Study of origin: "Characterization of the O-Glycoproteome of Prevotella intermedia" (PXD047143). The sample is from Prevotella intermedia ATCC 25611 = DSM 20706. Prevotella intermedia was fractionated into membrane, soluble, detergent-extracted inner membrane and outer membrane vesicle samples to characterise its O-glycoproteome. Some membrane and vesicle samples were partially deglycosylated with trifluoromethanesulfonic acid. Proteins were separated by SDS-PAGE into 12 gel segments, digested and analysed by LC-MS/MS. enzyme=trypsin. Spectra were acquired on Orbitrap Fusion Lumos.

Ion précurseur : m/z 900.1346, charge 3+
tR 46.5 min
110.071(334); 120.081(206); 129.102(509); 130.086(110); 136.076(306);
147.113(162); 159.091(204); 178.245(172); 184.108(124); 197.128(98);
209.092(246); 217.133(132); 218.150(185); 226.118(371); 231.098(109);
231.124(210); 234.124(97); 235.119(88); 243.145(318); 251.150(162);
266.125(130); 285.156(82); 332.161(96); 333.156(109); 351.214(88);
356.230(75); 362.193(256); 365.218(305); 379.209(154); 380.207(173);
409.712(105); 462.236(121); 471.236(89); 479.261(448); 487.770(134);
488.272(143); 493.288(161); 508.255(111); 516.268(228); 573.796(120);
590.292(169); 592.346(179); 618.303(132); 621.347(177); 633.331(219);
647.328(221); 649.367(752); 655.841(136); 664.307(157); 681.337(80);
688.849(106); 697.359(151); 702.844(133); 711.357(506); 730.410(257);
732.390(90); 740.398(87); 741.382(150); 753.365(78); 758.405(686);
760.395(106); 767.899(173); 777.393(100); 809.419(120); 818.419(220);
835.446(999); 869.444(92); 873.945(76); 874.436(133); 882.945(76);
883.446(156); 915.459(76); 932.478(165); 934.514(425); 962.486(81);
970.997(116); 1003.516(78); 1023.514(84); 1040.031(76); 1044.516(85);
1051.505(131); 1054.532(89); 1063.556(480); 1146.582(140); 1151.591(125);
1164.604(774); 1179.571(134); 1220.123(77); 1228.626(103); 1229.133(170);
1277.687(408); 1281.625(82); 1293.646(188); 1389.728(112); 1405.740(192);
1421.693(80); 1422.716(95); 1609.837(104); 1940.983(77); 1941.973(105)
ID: NKHLGAHPFSGFQLTEVWGLNFAK (possible); NKHLGAHPFSGFQITEVWGLNFAK (possible)
The I/L forms fit the peaks equally well.
Fragment assignments (first sequence):
m/z 835.446: y7
m/z 1164.604: y10
m/z 649.367: y6
m/z 758.405: b7
m/z 129.102: y1-18
m/z 711.357: b13^2+
m/z 1063.556: y9
m/z 479.261: y4
m/z 934.514: y8
m/z 1277.687: y11
m/z 226.118: b2-17
m/z 110.071: imm(H)
m/z 243.145: b2
m/z 365.218: y3
m/z 730.410: a7
m/z 362.193: b3-18
m/z 647.328: b12^2+
m/z 818.419: b15^2+
m/z 120.081: imm(F)
m/z 159.091: imm(W)
m/z 1405.740: y12
m/z 1293.646: b12
m/z 218.150: y2
m/z 592.346: y5
m/z 621.347: b6
m/z 767.899: b14^2+
m/z 380.207: b3
m/z 1229.133: y22^2+ isotope
m/z 932.478: b17^2+
m/z 147.113: y1
m/z 251.150: int. HL
m/z 493.288: b4
m/z 664.307: int. PFSGFQ
m/z 883.446: b16^2+ isotope
m/z 379.209: int. HLGA
m/z 741.382: b7-17
m/z 1146.582: b11
m/z 702.844: b13-17^2+
m/z 874.436: b16-17^2+
m/z 266.125: int. GAH
m/z 1151.591: y21-17^2+
m/z 462.236: y4-17
m/z 809.419: b15-18^2+
m/z 573.796: b11^2+
m/z 970.997: y17^2+
m/z 130.086: y1-17
m/z 333.156: int. GFQ
m/z 231.098: int. TE
m/z 409.712: y7-17^2+
m/z 1941.973: y17 isotope
m/z 1609.837: y14
m/z 1228.626: y22^2+
m/z 332.161: int. PFS
m/z 471.236: int. WGLN
m/z 235.119: int. HP
m/z 740.398: b7-18
m/z 285.156: int. GLN
m/z 962.486: y17-17^2+
m/z 1220.123: y22-17^2+
m/z 1940.983: y17
m/z 873.945: b16-18^2+
m/z 882.945: b16^2+